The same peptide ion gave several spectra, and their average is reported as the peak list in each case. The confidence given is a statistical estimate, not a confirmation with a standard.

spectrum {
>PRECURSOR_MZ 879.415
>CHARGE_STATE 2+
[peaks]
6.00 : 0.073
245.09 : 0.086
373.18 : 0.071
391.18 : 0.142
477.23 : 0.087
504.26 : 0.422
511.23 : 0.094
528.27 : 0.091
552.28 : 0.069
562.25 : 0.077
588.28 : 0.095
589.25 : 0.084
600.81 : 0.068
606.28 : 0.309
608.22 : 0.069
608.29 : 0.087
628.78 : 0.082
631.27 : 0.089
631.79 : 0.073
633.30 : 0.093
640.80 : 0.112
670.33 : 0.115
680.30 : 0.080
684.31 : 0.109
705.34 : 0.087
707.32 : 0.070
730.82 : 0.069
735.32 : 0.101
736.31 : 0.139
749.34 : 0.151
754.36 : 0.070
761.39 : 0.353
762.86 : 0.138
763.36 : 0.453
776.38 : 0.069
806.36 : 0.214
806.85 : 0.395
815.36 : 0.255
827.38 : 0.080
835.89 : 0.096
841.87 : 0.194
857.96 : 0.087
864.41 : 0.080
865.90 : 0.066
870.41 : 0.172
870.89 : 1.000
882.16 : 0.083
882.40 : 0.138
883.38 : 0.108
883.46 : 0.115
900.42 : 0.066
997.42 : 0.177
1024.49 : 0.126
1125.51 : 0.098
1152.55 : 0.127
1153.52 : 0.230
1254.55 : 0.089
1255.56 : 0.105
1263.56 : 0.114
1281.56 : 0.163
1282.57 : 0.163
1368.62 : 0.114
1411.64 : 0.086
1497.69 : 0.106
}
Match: SFNKEEFDKEIEDK (0.99)
Theoretical neutral mass: 1756.8156 Da
Order taken from the database: F2-N3, E12-D13
Matched peaks: 373.18: y3-H2O, 391.18: y3, 477.23: b4, 504.26: y4, 588.28: b5-H2O, 589.25: b5-NH3, 606.28: b5, 633.30: y5, 684.31: b11(2+), 705.34: y11(2+), 707.32: a6, 735.32: b6, 761.39: y6, 806.36: b13(2+), 806.85: b13(2+) 13C, 827.38: y13-NH3(2+), 835.89: y13(2+), 864.41: b7-H2O, 870.41: prec-H2O(2+), 870.89: prec-NH3(2+), 882.40: b7, 997.42: b8, 1125.51: b9, 1152.55: y9, 1254.55: b10, 1255.56: b10 13C, 1263.56: y10-H2O, 1281.56: y10, 1282.57: y10 13C

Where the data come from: Organism(s): Zea mays. Fragment ions were generated by CID.